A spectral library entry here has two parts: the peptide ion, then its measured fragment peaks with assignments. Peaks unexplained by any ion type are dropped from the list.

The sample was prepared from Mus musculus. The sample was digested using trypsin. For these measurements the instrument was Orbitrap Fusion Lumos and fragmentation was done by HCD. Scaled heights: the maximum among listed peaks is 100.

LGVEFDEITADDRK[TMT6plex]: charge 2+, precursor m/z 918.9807
* 157.0971; 16 "int(GV)"
* 171.1128; 27 "b2+"
* 229.1183; 16 "int(VE)"
* 230.1701; 80 "whole tag"
* 245.0767; 17 "int(DE)"
* 263.1030; 11 "int(FD)"
* 270.1814; 31 "b3+"
* 286.1400; 19 "int(GVE)"
* 371.2292; 11 "a4+"
* 374.1352; 17 "int(EFD-H2O)"
* 376.2759; 59 "y1+"
* 392.1454; 19 "int(EFD)"
* 399.2242; 19 "b4+"
* 515.3505; 25 "y2-NH3+"
* 521.1885; 11 "int(EFDE)"
* 524.3037; 20 "y7++"
* 532.3773; 82 "y2+"
* 579.8198; 15 "y8-H2O++"
* 588.8251; 65 "y8++"
* 630.3778; 31 "y3-NH3+"
* 647.4041; 100 "y3+"
* 719.8726; 32 "y10++"
* 745.4044; 17 "y4-NH3+"
* 762.4309; 21 "y4+"
* 775.3889; 9 "y11-H2O++"
* 784.3940; 33 "y11++"
* 816.4414; 22 "y5-NH3+"
* 833.4681; 25 "y5+"
* 833.9280; 16 "y12++"
* 862.4391; 35 "y13++"
* 909.9746; 14 "p-H2O++"
* 934.5153; 79 "y6+"
* 1030.5728; 17 "y7-NH3+"
* 1047.6002; 55 "y7+"
* 1158.6327; 16 "y8-H2O+"
* 1159.6169; 16 "y8-NH3+"
* 1176.6418; 62 "y8+"
* 1274.6421; 16 "y9-NH3+"
* 1291.6689; 82 "y9+"
* 1421.7114; 14 "y10-NH3+"
* 1438.7375; 69 "y10+"
* 1461.6853; 11 "b13+"
* 1549.7656; 12 "y11-H2O+"
* 1567.7778; 36 "y11+"
Match confidence: almost certain, 99%

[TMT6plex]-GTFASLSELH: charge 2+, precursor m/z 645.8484
* 120.0808; 14 "imm(F)"
* 156.0768; 100 "y1+"
* 173.1284; 3 "int(SL-CO)"
* 183.1127; 3 "int(SL-H2O)"
* 201.1236; 3 "int(SL)"
* 217.0820; 3 "int(SE)"
* 230.1702; 21 "whole tag"
* 251.1503; 6 "y2-H2O+"
* 269.1609; 16 "y2+"
* 287.1917; 3 "b1+"
* 360.2444; 3 "a2+"
* 380.1931; 3 "y3-H2O+"
* 388.2396; 11 "b2+"
* 485.2360; 3 "y4+"
* 507.3130; 7 "a3+"
* 535.3078; 23 "b3+"
* 578.3502; 6 "a4+"
* 606.3452; 38 "b4+"
* 665.3822; 10 "a5+"
* 675.3663; 21 "b5-H2O+"
* 693.3765; 66 "b5+"
* 778.4658; 14 "a6+"
* 788.4503; 8 "b6-H2O+"
* 806.4607; 31 "b6+"
* 865.4981; 8 "a7+"
* 875.4822; 25 "b7-H2O+"
* 893.4924; 49 "b7+"
* 994.5396; 27 "a8+"
* 1022.5347; 64 "b8+"
* 1107.6244; 5 "a9+"
* 1135.6182; 9 "b9+"
Match confidence: almost certain, 99%

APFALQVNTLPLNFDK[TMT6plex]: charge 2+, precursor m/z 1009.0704
* 120.0807; 16 "imm(F)"
* 141.1021; 11 "a2+"
* 169.0971; 16 "b2+"
* 183.1491; 4 "int(LP-CO)"
* 211.1443; 3 "int(LP)"
* 216.0978; 3 "int(NT)"
* 217.1335; 19 "int(PF-CO)"
* 219.1127; 4 "int(FA)"
* 228.1342; 3 "int(QV)"
* 230.1701; 38 "whole tag"
* 242.1498; 8 "int(LQ)"
* 245.1283; 23 "int(PF)"
* 297.1558; 4 "int(VNT-H2O)"
* 298.1552; 10 "b3-H2O+"
* 313.1872; 8 "int(ALQ)"
* 315.1666; 3 "int(VNT)"
* 316.1656; 72 "b3+"
* 325.1870; 7 "int(PLN)"
* 341.2183; 3 "int(LQV)"
* 359.2081; 10 "a4+"
* 376.2758; 71 "y1+"
* 387.2028; 34 "b4+"
* 429.2497; 17 "int(PFAL)"
* 472.2920; 16 "a5+"
* 491.3028; 16 "y2+"
* 500.2871; 13 "b5+"
* 557.3085; 11 "int(PFALQ)"
* 587.2828; 5 "int(PLNFD)"
* 628.3450; 8 "b6+"
* 638.3713; 18 "y3+"
* 656.3766; 3 "int(PFALQV)"
* 735.3878; 4 "y4-NH3+"
* 752.4136; 25 "y4+"
* 865.4982; 8 "y5+"
* 944.5391; 5 "y6-H2O+"
* 945.5329; 6 "y6-NH3+"
* 962.5500; 100 "y6+"
* 1075.6343; 12 "y7+"
* 1076.6371; 13 "y7+ isotope"
* 1176.6808; 7 "y8+"
* 1177.6837; 9 "y8+ isotope"
* 1273.7065; 5 "y9-NH3+"
* 1274.7003; 6 "y9-NH3+ isotope"
* 1290.7238; 10 "y9+"
* 1389.7924; 6 "y10+"
* 1390.7954; 10 "y10+ isotope"
Match confidence: almost certain, 99%

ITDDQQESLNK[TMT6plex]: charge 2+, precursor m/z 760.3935
* 187.1442; 13 "a2+"
* 197.1287; 4 "b2-H2O+"
* 203.0665; 3 "int(DD-CO)"
* 215.1393; 12 "b2+"
* 217.0821; 10 "int(TD)"
* 230.1704; 37 "whole tag"
* 231.0613; 8 "int(DD)"
* 240.0981; 10 "int(QE-H2O)"
* 244.0930; 10 "int(DQ)"
* 257.1248; 4 "int(QQ)"
* 258.1088; 5 "int(QE)"
* 312.1559; 5 "b3-H2O+"
* 314.0988; 3 "int(TDD-H2O)"
* 330.1666; 3 "b3+"
* 332.1094; 15 "int(TDD)"
* 359.1204; 9 "int(DDQ)"
* 372.1519; 3 "int(DQQ)"
* 376.2764; 37 "y1+"
* 444.2097; 3 "int(ESLN)"
* 445.1937; 9 "b4+"
* 460.1683; 11 "int(TDDQ)"
* 473.2930; 11 "y2-NH3+"
* 487.1792; 3 "int(DDQQ)"
* 490.3195; 80 "y2+"
* 529.2966; 3 "y7-H2O++"
* 555.2417; 4 "b5-H2O+"
* 573.2522; 5 "b5+"
* 603.4036; 40 "y3+"
* 672.4252; 4 "y4-H2O+"
* 673.4092; 5 "y4-NH3+"
* 690.4355; 100 "y4+"
* 801.4677; 19 "y5-H2O+"
* 802.4523; 5 "y5-NH3+"
* 819.4783; 74 "y5+"
* 929.5254; 7 "y6-H2O+"
* 930.5099; 23 "y6-NH3+"
* 947.5364; 36 "y6+"
* 1058.5685; 12 "y7-NH3+"
* 1075.5951; 6 "y7+"
* 1190.6223; 6 "y8+"
* 1305.6493; 6 "y9+"
Match confidence: almost certain, 99%